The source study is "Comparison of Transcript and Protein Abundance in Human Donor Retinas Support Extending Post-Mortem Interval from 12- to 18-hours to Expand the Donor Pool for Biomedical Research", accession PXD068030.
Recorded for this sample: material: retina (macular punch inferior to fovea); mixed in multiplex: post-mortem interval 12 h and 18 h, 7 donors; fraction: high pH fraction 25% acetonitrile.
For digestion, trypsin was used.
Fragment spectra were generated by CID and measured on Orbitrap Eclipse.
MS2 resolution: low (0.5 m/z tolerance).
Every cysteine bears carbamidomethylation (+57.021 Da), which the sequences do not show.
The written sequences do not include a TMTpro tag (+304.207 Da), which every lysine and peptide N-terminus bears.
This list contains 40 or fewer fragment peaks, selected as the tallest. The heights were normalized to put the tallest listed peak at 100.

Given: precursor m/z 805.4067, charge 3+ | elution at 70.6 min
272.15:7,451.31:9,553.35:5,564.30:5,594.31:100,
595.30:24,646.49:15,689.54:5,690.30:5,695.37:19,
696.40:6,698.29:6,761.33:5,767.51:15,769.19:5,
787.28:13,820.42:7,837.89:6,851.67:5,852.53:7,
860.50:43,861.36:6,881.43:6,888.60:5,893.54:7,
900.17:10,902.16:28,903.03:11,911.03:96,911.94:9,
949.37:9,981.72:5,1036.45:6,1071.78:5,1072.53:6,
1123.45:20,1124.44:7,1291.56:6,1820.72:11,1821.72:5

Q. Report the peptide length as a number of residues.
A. 18 residues.

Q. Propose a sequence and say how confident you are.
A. EWSLESSPAQNWTPPQPR - 99%

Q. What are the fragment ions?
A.
m/z 272.15: y2
m/z 553.35: y9-H2O 2+
m/z 594.31: y5
m/z 595.30: y5 isotope
m/z 646.49: y11 2+ or b9 2+
m/z 695.37: y6
m/z 696.40: y6 isotope
m/z 767.51: b11 2+
m/z 820.42: b4
m/z 860.50: b12 2+
m/z 881.43: y7
m/z 902.16: b13-H2O 2+
m/z 911.03: b13 2+
m/z 949.37: b5
m/z 1036.45: b6
m/z 1123.45: y9 or b7
m/z 1820.72: b13
m/z 1821.72: b13 isotope